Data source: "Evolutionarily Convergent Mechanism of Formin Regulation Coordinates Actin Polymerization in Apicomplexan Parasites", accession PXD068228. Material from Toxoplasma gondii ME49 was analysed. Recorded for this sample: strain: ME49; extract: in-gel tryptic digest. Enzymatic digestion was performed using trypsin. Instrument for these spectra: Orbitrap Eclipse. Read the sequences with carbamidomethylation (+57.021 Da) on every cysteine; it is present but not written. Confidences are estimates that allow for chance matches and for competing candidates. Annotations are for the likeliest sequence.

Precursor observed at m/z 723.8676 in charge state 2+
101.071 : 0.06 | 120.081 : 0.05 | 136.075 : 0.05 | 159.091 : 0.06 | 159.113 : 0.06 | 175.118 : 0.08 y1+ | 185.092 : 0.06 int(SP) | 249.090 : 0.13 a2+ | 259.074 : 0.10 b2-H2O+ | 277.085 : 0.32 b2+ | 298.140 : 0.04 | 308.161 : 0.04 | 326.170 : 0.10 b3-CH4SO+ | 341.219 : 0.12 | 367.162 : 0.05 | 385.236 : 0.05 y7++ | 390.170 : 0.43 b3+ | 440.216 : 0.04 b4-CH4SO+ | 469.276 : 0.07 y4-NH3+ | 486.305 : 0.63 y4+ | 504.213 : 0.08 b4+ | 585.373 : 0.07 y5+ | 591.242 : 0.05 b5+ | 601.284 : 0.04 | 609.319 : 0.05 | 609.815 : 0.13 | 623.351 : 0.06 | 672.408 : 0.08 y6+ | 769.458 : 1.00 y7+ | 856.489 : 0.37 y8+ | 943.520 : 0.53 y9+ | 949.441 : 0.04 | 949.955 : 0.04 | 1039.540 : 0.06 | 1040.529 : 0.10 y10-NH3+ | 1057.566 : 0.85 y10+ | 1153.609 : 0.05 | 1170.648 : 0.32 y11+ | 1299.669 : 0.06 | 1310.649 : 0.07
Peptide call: M(ox)ELNSSPSVPLTR
Confidence in the match: 0.99
Other possibilities: -
Formula: C60H103N17O22S | Calculated mass: 1445.7184 Da | Matched intensity: 83% | Protein match: Hexose transporter 1 (GT1, Q8MUM2) | Location: 519-531 | Species: Toxoplasma gondii | Neutral mass: 1445.721 Da | Residues the ladder does not order: M1-E2, P10-T12